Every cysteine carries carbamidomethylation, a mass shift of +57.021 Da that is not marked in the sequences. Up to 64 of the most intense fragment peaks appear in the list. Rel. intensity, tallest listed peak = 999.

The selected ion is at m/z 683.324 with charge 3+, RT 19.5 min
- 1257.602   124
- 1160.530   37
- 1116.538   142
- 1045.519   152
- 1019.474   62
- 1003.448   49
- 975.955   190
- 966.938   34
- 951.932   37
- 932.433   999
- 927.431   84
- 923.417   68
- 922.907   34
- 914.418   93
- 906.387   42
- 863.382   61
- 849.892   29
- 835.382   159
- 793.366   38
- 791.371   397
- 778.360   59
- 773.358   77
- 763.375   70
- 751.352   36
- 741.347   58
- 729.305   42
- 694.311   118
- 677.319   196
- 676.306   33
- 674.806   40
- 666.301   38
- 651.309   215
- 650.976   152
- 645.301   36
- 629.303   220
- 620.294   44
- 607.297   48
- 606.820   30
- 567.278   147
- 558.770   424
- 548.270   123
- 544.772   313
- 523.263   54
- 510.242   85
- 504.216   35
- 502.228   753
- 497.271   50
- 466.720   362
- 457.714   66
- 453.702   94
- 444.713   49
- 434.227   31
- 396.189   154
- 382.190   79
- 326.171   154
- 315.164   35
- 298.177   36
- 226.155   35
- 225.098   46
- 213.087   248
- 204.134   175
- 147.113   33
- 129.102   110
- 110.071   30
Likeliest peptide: PPKEDSHPDLPGTEGGTEGK 99%
PTMs: none
Calculated mass: 2046.9494 Da
Intensity explained: 80%
Precursor neutral mass: 2046.950 Da
Order taken from the database: E4-D5, S6-H7, T13-E14, T17-E18
Fragment annotation: imm H at 110.071; y1-H2O at 129.102; y1 at 147.113; y2 at 204.134; int. PD at 213.087; int. SH at 225.098; int. PK at 226.155; y3-H2O at 315.164; int. PDL at 326.171; b7²⁺ at 396.189; y4 at 434.227; b8²⁺ at 444.713; y10-H2O²⁺ at 457.714; y10²⁺ at 466.720; b9²⁺ at 502.228; y11²⁺ at 523.263; y6 at 548.270; b10²⁺ at 558.770; b5 at 567.278; b11²⁺ at 607.297; y13-H2O²⁺ at 620.294; y13²⁺ at 629.303; y19³⁺ at 650.976; y19³⁺ iso1 at 651.309; y15²⁺ at 741.347; a7 at 763.375; b7-H2O at 773.358; y8 at 778.360; b7 at 791.371; y9 at 835.382; b17-NH3²⁺ at 849.892; y17²⁺ at 863.382; y10-H2O at 914.418; y18²⁺ at 927.431; y10 at 932.433; y19²⁺ at 975.955; b9 at 1003.448; y11 at 1045.519; b10 at 1116.538; y13 at 1257.602

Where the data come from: Experimental condition: run type: standard. Peptide fragmentation: HCD. The peptides are synthetic standards.